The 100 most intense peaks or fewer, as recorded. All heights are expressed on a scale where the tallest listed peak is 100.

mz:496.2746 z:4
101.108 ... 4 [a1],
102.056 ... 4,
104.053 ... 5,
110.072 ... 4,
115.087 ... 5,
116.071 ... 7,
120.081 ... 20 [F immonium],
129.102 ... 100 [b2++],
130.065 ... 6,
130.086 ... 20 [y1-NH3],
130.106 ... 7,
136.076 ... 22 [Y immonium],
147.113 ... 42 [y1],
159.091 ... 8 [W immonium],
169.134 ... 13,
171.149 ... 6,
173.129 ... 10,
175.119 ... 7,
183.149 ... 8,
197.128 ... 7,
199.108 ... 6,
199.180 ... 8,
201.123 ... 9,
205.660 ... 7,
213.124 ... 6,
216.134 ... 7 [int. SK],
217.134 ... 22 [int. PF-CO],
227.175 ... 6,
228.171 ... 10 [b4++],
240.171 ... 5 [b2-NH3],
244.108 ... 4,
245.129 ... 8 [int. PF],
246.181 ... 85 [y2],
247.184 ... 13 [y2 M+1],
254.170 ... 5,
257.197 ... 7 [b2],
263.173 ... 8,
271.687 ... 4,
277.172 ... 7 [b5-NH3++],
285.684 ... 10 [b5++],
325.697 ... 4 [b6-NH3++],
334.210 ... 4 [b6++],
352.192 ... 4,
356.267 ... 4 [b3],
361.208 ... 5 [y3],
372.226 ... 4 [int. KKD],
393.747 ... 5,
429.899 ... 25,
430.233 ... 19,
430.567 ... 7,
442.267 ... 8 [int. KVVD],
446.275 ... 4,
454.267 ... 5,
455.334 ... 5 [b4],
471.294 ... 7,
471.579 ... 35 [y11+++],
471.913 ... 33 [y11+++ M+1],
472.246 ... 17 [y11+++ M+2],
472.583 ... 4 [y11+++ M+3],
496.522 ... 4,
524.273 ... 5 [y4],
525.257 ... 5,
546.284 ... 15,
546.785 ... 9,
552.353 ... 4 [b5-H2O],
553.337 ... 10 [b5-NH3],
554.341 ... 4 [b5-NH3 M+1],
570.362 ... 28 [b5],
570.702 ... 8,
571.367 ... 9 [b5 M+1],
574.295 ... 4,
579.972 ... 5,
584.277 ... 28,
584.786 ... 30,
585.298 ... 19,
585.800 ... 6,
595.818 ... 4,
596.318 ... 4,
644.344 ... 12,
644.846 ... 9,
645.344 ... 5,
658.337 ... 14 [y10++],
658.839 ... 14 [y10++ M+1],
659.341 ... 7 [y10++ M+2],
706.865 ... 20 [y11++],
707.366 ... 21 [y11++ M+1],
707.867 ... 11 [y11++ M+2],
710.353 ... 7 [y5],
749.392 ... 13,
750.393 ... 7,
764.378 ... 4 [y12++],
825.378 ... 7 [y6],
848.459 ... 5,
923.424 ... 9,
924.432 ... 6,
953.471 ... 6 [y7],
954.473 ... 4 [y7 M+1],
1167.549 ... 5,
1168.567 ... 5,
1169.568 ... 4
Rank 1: KKVVDPFSKKDWYDVK
Reliability: 99%
PTMs: none | Calculated monoisotopic mass: 1981.0673 Da | Mass error: +1.0 ppm | Explained intensity: 61% | Backbone bonds with an ion: 12 of 15 | From protein: Small ribosomal subunit protein eS1 (RPS3A, P61247) | Taxon: Homo sapiens | Neutral mass: 1981.069 Da

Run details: Taxonomy: Homo sapiens. The digesting enzyme was trypsin. Frag. method: HCD.